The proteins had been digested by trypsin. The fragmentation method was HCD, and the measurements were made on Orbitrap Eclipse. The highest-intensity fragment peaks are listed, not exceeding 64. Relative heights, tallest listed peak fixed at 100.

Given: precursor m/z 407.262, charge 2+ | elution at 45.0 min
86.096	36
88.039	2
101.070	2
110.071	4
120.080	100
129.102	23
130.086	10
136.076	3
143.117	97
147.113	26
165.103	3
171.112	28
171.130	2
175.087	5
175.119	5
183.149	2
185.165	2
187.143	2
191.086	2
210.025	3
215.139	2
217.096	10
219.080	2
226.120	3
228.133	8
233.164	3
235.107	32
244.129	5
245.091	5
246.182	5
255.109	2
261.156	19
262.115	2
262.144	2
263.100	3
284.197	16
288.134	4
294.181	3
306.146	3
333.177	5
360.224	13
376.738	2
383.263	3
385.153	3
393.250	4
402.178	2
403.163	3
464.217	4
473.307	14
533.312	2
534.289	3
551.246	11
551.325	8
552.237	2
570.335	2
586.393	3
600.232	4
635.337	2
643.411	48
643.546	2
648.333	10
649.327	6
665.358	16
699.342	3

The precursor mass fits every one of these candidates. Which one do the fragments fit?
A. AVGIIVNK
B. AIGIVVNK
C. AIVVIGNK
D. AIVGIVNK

It is A, AVGIIVNK. Matched b and y ions per candidate: 8 for A, 3 for B, 4 for C and 5 for D.

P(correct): 0.99
Fragment assignments: a2+ = 143.117 | y6+ = 643.411 | L/I immonium = 86.096 | b2+ = 171.112 | y1+ = 147.113 | y1-H2O+ = 129.102 | y2+ = 261.156 | internal GII = 284.197 | y4+ = 473.307 | y3+ = 360.224 | y1-NH3+ = 130.086 | b3+ = 228.133 | y2-NH3+ = 244.129 | y5+ = 586.393 | internal VGII = 383.263